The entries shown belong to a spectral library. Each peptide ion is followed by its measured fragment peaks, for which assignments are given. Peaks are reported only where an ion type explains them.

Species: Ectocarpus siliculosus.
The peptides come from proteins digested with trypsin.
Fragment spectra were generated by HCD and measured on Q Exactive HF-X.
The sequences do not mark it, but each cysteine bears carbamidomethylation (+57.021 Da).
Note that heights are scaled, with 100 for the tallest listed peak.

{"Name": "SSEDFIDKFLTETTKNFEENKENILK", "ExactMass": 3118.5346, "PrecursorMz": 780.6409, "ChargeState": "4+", "peakList": [[260.196,39,"y2"],[286.103,49,"b3-H2O"],[419.141,44,"b4"],[616.369,27,"y5"],[646.665,24,"y16(3+)"],[689.355,26,"y11(2+)"],[803.925,27,"y13(2+)"],[852.120,37,"y21(3+)"],[854.450,56,"y14(2+)"],[901.147,37,"y22(3+)"],[918.967,48,"y15(2+)"],[922.414,26,"b8"],[939.488,75,"y23(3+)"],[960.989,36,"y16-NH3(2+)"],[969.495,100,"y16(2+)"],[982.490,59,"y24(3+)"],[987.540,29,"y8"],[1026.033,42,"y17(2+)"],[1026.537,59,"y17(2+) isotope"],[1069.478,61,"b9"],[1099.575,41,"y18(2+)"],[1154.594,35,"y19-H2O(2+)"],[1182.570,31,"b10"]]}
Estimated confidence: high, 99%

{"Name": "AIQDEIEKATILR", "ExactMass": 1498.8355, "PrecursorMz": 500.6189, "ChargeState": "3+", "peakList": [[157.134,100,"a2"],[175.119,28,"y1"],[185.128,20,"b2"],[271.176,13,"y2-NH3"],[373.134,11,"internal QDE"],[502.335,12,"y4"],[573.372,26,"y5"],[594.334,23,"y10(2+)"],[649.359,34,"y11-H2O(2+)"],[649.854,69,"y11-NH3(2+)"],[658.365,32,"y11(2+)"],[701.470,17,"y6"],[830.511,24,"y7"]]}
Estimated confidence: high, 99%